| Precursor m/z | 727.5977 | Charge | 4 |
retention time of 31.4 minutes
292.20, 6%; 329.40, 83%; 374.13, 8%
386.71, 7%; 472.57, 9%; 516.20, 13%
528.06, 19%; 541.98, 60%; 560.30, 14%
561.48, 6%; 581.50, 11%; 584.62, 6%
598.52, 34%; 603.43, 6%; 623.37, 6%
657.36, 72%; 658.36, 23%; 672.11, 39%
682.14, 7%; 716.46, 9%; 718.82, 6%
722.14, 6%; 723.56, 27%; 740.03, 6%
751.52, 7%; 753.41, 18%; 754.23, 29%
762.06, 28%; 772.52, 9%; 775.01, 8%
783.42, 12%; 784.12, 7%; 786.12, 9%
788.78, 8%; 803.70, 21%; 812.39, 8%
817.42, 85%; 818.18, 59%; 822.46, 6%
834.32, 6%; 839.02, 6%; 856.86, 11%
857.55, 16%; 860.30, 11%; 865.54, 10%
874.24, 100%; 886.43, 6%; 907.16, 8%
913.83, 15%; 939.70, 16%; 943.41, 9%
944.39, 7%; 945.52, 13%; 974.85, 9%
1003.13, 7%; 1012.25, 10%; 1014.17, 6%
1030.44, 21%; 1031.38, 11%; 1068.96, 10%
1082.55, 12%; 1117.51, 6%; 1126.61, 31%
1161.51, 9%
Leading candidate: [Gln->pyro-Glu]-QAPGERC[Carbamidomethyl]YHIFYQIMSGNDPSLRGK
Confidence: 0.99
Other candidates: none in contention
Mods: cyclisation to pyroglutamate on the N-terminus and carbamidomethylation on C7 | Calculated monoisotopic mass: 2906.3592 Da | Precursor mass error: +0.9 ppm | Share of listed intensity explained: 61% | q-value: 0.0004 | Protein match: Myosin-3 (myo-3, P12844) | Stretches of unproven order: Q1-Y8, S21-K25
Peak annotations: 329.40 (y6^2); 386.71 (y7^2); 541.98 (b9^2); 560.30 (y5); 561.48 (y5 isotope); 581.50 (y11^2); 598.52 (b10^2); 657.36 (y6); 658.36 (y6 isotope); 672.11 (b11^2); 753.41 (b12^2); 772.52 (y7); 783.42 (y14^2 or b20^3); 817.42 (b13^2); 856.86 (y15^2); 874.24 (b14^2); 886.43 (y8); 913.83 (y16^2); 939.70 (b15^2); 943.41 (y9); 944.39 (y9 isotope); 945.52 (b8); 1030.44 (y10); 1031.38 (y10 isotope); 1068.96 (b18^2); 1082.55 (b9); 1161.51 (y11)

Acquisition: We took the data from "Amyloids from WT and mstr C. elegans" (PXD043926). Species of origin: Caenorhabditis elegans. Sample details: strain: N2; genotype: wild type; material: whole worms; time: young adult; extract: amyloid enrichment (water-recovered, NaCl-precipitated insoluble fraction). Digested with trypsin. Instrument: Orbitrap Fusion Lumos, HCD. The fragment scans are low resolution (about ±0.5 m/z).